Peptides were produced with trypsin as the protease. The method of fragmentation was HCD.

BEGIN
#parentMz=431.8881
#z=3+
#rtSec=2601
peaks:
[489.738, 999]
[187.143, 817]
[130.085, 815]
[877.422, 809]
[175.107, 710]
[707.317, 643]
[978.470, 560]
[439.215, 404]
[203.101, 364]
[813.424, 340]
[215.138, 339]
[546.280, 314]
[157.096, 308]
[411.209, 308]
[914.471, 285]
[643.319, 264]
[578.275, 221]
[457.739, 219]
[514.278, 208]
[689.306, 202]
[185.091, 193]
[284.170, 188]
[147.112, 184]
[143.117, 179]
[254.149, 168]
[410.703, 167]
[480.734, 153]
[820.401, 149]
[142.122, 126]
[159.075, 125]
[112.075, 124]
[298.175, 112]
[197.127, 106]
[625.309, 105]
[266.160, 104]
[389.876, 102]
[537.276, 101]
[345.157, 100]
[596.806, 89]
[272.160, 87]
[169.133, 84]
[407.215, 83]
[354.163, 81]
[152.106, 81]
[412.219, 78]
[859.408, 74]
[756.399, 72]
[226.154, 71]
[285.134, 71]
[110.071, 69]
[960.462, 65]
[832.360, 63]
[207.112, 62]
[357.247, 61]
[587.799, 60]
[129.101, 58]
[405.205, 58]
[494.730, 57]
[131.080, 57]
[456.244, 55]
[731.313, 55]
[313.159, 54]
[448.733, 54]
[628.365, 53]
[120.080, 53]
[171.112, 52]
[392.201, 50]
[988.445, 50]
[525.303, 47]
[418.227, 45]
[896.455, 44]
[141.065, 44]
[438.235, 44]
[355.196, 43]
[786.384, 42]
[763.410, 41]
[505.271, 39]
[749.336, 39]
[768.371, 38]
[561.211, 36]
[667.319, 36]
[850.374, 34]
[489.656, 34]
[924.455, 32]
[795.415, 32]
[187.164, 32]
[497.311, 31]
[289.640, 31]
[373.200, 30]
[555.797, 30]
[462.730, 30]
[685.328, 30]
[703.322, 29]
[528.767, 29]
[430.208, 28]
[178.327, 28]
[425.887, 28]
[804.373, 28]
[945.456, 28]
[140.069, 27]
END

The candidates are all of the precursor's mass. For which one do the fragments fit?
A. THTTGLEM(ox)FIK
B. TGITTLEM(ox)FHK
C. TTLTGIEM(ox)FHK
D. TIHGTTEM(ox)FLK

Which one? C, TTLTGIEM(ox)FHK.

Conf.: firm, 99%
Interpreted peaks: 147.11 [y1+] | 284.17 [y2+] | 578.28 [y4+] | 289.64 [y4++] | 707.32 [y5+] | 354.16 [y5++] | 820.40 [y6+] | 410.70 [y6++] | 877.42 [y7+] | 439.22 [y7++] | 978.47 [y8+] | 489.74 [y8++] | 546.28 [y9++] | 596.81 [y10++] | 203.10 [b2+] | 129.10 [y1-H2O+] | 130.09 [y1-NH3+] | 266.16 [y2-H2O+] | 514.28 [y4-CH4SO+] | 643.32 [y5-CH4SO+] | 689.31 [y5-H2O+] | 345.16 [y5-H2O++] | 756.40 [y6-CH4SO+] | 813.42 [y7-CH4SO+] | 859.41 [y7-H2O+] | 407.22 [y7-CH4SO++] | 430.21 [y7-H2O++] | 914.47 [y8-CH4SO+] | 960.46 [y8-H2O+] | 457.74 [y8-CH4SO++] | 480.73 [y8-H2O++] | 537.28 [y9-H2O++] | 587.80 [y10-H2O++] | 185.09 [b2-H2O+] | 298.18 [b3-H2O+] | 456.24 [b5-H2O+] | 175.11 [a2+] | 425.89 [p-H2O+++] | 131.08 [internal TG-CO] | 141.07 [internal TG-H2O] | 143.12 [internal GI-CO] | 159.08 [internal TG] | 171.11 [internal GI] | 187.14 [internal TL-CO] | 197.13 [internal TL-H2O] | 215.14 [internal TL] | 254.15 [internal LTG-H2O] | 272.16 [internal LTG] | 285.13 [internal FH] | 561.21 [internal EM(ox)FH] | 110.07 [imm. H] | 120.08 [imm. F]